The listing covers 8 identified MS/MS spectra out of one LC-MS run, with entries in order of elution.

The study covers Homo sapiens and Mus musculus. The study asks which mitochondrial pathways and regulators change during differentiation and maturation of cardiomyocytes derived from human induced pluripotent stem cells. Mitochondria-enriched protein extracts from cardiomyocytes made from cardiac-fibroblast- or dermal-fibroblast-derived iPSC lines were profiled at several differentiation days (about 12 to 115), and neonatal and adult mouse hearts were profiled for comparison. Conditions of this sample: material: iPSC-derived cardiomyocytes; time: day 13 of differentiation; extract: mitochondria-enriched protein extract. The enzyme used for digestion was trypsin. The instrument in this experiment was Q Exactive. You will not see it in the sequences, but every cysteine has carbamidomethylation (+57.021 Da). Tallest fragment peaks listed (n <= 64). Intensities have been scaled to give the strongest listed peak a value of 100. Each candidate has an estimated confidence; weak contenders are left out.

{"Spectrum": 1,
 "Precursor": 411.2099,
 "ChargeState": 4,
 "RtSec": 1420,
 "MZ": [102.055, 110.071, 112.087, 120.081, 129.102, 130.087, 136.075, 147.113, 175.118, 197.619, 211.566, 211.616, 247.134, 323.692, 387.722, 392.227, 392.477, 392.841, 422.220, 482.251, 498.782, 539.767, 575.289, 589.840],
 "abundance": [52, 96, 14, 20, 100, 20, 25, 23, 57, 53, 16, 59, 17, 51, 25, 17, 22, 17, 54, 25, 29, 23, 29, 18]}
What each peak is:
* 175.118 = y1 +R
* 323.692 = y5^2+
* 482.251 = y8^2+ +TSE
* 539.767 = y9^2+ +D
* 575.289 = y10^2+ +A
* 422.220 = b3 +RQH
* 211.616 = b3^2+
* 247.134 = b4^2+ +A
* 102.055 = imm E
* 110.071 = imm H
* 112.087 = imm R-NH3
* 120.081 = imm F
Interpretation: RQHAADTSEARPFR
Chance of being right: 90%
Monoisotopic mass: 1640.8131 Da
Mass error: -1.6 ppm
Matched intensity: 58%
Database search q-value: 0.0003
Stretches of unproven order: R1-H3, T7-E9, A10-F13

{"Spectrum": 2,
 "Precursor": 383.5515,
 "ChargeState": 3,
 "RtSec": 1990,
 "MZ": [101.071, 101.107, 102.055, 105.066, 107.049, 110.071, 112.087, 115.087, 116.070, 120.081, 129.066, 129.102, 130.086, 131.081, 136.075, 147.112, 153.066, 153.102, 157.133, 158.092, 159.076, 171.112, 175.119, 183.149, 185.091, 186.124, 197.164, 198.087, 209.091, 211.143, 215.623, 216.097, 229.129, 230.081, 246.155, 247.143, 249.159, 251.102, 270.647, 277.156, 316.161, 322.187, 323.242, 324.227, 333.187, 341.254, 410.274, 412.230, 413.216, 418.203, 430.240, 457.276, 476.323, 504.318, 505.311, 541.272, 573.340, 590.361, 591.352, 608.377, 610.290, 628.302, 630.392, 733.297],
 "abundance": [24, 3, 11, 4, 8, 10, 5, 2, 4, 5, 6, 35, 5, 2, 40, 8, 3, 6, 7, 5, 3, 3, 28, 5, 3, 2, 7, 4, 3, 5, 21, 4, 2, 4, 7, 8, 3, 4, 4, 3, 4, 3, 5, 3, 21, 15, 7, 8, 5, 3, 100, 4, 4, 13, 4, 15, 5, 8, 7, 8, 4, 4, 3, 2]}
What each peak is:
* 175.119 = y1 +R
* 246.155 = y2 +A
* 333.187 = y3 +S
* 430.240 = y4 +P
* 215.623 = y4^2+
* 341.254 = b3 +KVI
* 504.318 = b4 +Y
* 591.352 = b5 +S
* 158.092 = y1-NH3
* 229.129 = y2-NH3
* 316.161 = y3-NH3
* 412.230 = y4-H2O
* 413.216 = y4-NH3
* 541.272 = y5-NH3
* 270.647 = y5-H2O^2+
* 628.302 = y6-NH3
* 211.143 = b2-NH3
* 323.242 = b3-H2O
* 324.227 = b3-NH3
* 573.340 = b5-H2O
* 101.107 = a1
* 476.323 = a4
* 131.081 = internal SA-CO
* 159.076 = internal SA
* 185.091 = internal PS
* 198.087 = internal SQ-H2O
* 216.097 = internal SQ
* 249.159 = internal IY-CO
* 251.102 = internal YS
* 277.156 = internal IY
* 101.071 = imm Q
* 112.087 = imm R-NH3
* 136.075 = imm Y
Interpretation: KVIYSQPSAR
Chance of being right: 99%
Monoisotopic mass: 1147.6350 Da
Mass error: -2.0 ppm
Matched intensity: 67%
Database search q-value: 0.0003
Stretches of unproven order: K1-I3

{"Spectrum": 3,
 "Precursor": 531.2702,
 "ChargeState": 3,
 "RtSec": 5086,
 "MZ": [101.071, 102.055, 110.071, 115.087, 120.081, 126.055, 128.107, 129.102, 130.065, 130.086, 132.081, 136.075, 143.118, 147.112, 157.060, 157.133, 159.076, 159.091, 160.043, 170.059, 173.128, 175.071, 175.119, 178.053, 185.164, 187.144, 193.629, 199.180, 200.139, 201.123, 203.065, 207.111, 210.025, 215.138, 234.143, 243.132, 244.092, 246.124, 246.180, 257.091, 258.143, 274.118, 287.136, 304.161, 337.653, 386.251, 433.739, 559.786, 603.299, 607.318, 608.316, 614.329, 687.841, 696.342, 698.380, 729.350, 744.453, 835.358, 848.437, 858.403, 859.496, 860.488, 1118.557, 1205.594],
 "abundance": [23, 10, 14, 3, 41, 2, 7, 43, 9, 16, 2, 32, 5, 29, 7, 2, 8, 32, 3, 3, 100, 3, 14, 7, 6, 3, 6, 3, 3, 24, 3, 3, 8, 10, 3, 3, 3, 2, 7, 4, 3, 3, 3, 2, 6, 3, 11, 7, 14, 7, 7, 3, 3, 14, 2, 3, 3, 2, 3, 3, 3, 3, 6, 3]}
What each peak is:
* 147.112 = y1 +K
* 246.180 = y2 +V
* 744.453 = y6
* 1118.557 = y10
* 559.786 = y10^2+
* 1205.594 = y11 +S
* 603.299 = y11^2+
* 696.342 = y12^2+ +W
* 201.123 = b2 +TV
* 129.102 = y1-H2O
* 130.086 = y1-NH3
* 173.128 = a2
* 157.060 = internal SS-H2O
* 175.071 = internal SS
* 246.124 = internal WS-CO
* 258.143 = internal KE
* 274.118 = internal WS
* 101.071 = imm Q
* 102.055 = imm E
* 159.091 = imm W
Interpretation: TVWSSGDDKEQLVK
Chance of being right: 99%
Monoisotopic mass: 1590.7890 Da
Mass error: -0.1 ppm
Matched intensity: 56%
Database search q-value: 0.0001
Stretches of unproven order: T1-V2, S5-D8, K9-L12

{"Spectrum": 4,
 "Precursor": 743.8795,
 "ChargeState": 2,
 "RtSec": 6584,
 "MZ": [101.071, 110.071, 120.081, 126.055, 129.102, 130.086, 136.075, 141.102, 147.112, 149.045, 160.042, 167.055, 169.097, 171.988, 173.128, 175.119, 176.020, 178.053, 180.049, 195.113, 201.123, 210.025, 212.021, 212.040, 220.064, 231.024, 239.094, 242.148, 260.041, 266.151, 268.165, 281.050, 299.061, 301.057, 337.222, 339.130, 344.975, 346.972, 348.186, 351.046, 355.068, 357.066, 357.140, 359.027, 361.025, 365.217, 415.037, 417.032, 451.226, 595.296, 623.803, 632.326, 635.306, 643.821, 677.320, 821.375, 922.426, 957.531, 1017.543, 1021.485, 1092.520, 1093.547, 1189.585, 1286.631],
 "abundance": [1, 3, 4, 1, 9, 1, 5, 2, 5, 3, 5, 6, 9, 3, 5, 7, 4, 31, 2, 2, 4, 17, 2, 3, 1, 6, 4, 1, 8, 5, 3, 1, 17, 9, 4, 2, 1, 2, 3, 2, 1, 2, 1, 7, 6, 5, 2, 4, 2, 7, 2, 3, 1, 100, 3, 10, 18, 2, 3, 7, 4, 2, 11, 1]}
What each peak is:
* 175.119 = y1 +R
* 451.226 = y3 +FE
* 677.320 = y5 +PE
* 821.375 = y7 +GS
* 922.426 = y8 +T
* 1021.485 = y9 +V
* 1092.520 = y10 +A
* 1189.585 = y11 +P
* 595.296 = y11^2+
* 1286.631 = y12 +P
* 643.821 = y12^2+
* 201.123 = b2 +VT
* 635.306 = y12-NH3^2+
* 173.128 = a2
* 141.102 = internal PA-CO
* 169.097 = internal PA
* 195.113 = internal PP
* 266.151 = internal PPA
* 268.165 = internal PAV
* 365.217 = internal PPAV
* 120.081 = imm F
Interpretation: VTPPAVTGSPEFER
Chance of being right: 99%
Monoisotopic mass: 1485.7464 Da
Mass error: -1.3 ppm
Matched intensity: 51%
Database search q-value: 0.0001
Stretches of unproven order: V1-T2, G8-S9, P10-E11, F12-E13

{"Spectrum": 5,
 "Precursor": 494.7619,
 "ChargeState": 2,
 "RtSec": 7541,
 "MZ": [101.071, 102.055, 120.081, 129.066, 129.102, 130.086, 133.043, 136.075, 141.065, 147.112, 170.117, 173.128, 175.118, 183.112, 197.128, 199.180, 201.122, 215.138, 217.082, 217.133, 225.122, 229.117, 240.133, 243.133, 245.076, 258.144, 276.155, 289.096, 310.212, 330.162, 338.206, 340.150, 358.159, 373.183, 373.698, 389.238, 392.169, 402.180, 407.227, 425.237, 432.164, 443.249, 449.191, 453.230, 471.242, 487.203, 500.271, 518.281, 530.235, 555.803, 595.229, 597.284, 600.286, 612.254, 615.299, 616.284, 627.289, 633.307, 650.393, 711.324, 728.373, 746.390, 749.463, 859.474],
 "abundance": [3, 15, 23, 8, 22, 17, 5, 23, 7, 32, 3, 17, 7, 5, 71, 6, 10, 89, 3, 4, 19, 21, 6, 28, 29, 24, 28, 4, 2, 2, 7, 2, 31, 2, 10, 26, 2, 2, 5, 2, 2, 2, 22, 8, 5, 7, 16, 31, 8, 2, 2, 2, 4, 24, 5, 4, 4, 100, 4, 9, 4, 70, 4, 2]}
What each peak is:
* 147.112 = y1 +K
* 276.155 = y2 +E
* 389.238 = y3 +I
* 518.281 = y4 +E
* 746.390 = y6 +DL
* 373.698 = y6^2+
* 859.474 = y7 +L
* 243.133 = b2 +EL
* 358.159 = b3 +D
* 471.242 = b4 +L
* 600.286 = b5 +E
* 129.102 = y1-H2O
* 130.086 = y1-NH3
* 258.144 = y2-H2O
* 500.271 = y4-H2O
* 728.373 = y6-H2O
* 225.122 = b2-H2O
* 340.150 = b3-H2O
* 453.230 = b4-H2O
* 102.055 = a1
* 215.138 = a2
* 330.162 = a3
* 443.249 = a4
* 201.122 = internal LD-CO
* 229.117 = internal LD
Interpretation: ELDLEIEK
Chance of being right: 99%
Monoisotopic mass: 987.5124 Da
Mass error: -3.2 ppm
Matched intensity: 54%
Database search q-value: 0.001
Stretches of unproven order: none

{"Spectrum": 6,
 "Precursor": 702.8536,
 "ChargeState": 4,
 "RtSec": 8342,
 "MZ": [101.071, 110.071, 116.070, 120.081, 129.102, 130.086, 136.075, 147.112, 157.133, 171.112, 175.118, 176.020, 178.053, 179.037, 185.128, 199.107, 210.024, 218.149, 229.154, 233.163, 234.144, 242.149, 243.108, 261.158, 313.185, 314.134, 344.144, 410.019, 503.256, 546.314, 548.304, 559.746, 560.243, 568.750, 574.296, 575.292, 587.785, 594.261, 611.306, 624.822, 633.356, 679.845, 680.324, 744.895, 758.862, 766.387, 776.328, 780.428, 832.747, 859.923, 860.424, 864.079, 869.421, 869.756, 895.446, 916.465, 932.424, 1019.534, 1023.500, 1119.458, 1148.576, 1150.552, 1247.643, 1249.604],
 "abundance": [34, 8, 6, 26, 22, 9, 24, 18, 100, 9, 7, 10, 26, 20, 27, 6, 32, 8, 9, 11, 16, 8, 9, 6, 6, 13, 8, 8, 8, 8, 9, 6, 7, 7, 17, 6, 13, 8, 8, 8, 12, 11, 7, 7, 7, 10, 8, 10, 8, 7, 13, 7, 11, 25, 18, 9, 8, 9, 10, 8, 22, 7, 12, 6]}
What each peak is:
* 147.112 = y1 +K
* 234.144 = y2 +S
* 548.304 = y5 +NSL
* 1019.534 = y9
* 1148.576 = y10 +E
* 1247.643 = y11 +V
* 744.895 = y13^2+ +LQ
* 859.923 = y15^2+ +DD
* 916.465 = y16^2+ +L
* 611.306 = y16^3+
* 832.747 = y22^3+
* 185.128 = b2 +AL
* 313.185 = b3 +Q
* 129.102 = y1-H2O
* 130.086 = y1-NH3
* 679.845 = y12-NH3^2+
* 157.133 = a2
* 344.144 = internal LDD
* 101.071 = imm Q
* 110.071 = imm H
* 860.424 = y15^2+ 13C
Interpretation: ALQEAHQQALDDLQVEEDKVNSLSK
Chance of being right: 90%
Monoisotopic mass: 2807.3937 Da
Mass error: -3.0 ppm
Matched intensity: 43%
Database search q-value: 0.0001
Stretches of unproven order: A1-L2, E4-A9, L13-Q14, E17-V20, N21-L23

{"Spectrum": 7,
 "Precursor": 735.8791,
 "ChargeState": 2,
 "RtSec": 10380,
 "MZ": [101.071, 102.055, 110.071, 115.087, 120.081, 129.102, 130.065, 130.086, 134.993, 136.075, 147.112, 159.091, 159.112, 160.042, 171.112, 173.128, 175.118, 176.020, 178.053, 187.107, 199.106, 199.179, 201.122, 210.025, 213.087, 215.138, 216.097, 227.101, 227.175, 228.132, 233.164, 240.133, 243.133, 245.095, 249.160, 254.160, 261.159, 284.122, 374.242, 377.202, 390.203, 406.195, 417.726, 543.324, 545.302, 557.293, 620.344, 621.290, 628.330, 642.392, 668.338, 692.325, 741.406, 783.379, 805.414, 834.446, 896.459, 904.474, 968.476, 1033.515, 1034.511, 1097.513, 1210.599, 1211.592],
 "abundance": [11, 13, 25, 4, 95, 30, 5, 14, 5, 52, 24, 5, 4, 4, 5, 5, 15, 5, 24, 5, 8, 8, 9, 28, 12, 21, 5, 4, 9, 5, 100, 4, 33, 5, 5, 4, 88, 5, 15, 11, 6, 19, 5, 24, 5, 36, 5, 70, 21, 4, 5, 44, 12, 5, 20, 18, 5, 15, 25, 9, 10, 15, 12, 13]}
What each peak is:
* 147.112 = y1 +K
* 377.202 = y3 +TE
* 621.290 = y5 +PM[Oxidation]
* 692.325 = y6 +A
* 805.414 = y7 +I
* 968.476 = y8 +Y
* 1097.513 = y9 +E
* 1210.599 = y10 +L
* 261.159 = b2 +FL
* 374.242 = b3 +L
* 129.102 = y1-H2O
* 130.086 = y1-NH3
* 557.293 = y5-CH4SO
* 628.330 = y6-CH4SO
* 904.474 = y8-CH4SO
* 1033.515 = y9-CH4SO
* 233.164 = a2
* 199.179 = internal LL-CO
* 215.138 = internal LE-CO
* 227.175 = internal LL
* 243.133 = internal LE
* 245.095 = internal PM[Oxidation]
* 406.195 = internal LEY
* 102.055 = imm E
* 120.081 = imm F
* 136.075 = imm Y
* 1034.511 = y9-CH4SO 13C
* 1211.592 = y10 13C
Interpretation: FLLEYIAPM[Oxidation]TEK
Chance of being right: 99%
Monoisotopic mass: 1469.7476 Da
Mass error: -2.7 ppm
Matched intensity: 73%
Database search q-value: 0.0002
Stretches of unproven order: F1-L2, P8-M9, T10-E11

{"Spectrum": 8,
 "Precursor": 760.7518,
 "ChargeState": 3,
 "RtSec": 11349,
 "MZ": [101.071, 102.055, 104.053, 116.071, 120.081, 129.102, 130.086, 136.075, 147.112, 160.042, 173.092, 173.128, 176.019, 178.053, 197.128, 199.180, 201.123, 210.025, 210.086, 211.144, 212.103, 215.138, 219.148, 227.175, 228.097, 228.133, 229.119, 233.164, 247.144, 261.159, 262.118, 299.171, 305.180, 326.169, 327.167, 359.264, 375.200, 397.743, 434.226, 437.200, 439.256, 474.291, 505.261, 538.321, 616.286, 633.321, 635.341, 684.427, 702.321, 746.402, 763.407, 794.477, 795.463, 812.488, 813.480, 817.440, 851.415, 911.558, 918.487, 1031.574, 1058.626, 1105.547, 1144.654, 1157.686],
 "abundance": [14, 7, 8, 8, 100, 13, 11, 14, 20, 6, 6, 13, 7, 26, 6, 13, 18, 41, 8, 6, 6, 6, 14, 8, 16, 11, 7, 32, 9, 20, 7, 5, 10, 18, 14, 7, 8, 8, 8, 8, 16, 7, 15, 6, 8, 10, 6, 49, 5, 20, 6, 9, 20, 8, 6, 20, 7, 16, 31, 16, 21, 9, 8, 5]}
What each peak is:
* 147.112 = y1 +K
* 359.264 = y3 +LV
* 474.291 = y4 +D
* 684.427 = y6 +PL
* 812.488 = y7 +Q
* 911.558 = y8 +V
* 1058.626 = y9 +F
* 1157.686 = y10 +V
* 261.159 = b2 +FL
* 763.407 = b8
* 129.102 = y1-H2O
* 130.086 = y1-NH3
* 794.477 = y7-H2O
* 795.463 = y7-NH3
* 397.743 = y7-H2O^2+
* 1105.547 = b12-H2O
* 233.164 = a2
* 173.092 = internal AT
* 173.128 = internal TV-CO
* 201.123 = internal TV
* 211.144 = internal PL
* 219.148 = internal VF-CO
* 228.133 = internal VQ
* 229.119 = internal LD
* 247.144 = internal VF
* 262.118 = internal FGG
* 299.171 = internal GGLA
* 326.169 = internal PLD
* 375.200 = internal FVQ
* 439.256 = internal PLDL
* 538.321 = internal PLDLV
* 101.071 = imm Q
* 104.053 = imm M
* 120.081 = imm F
Interpretation: FLFGGLAGMGATVFVQPLDLVK
Chance of being right: 90%
Monoisotopic mass: 2279.2388 Da
Mass error: -2.3 ppm
Matched intensity: 59%
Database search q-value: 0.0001
Stretches of unproven order: F1-L2, F3-G8, M9-T12, P17-L18, L20-V21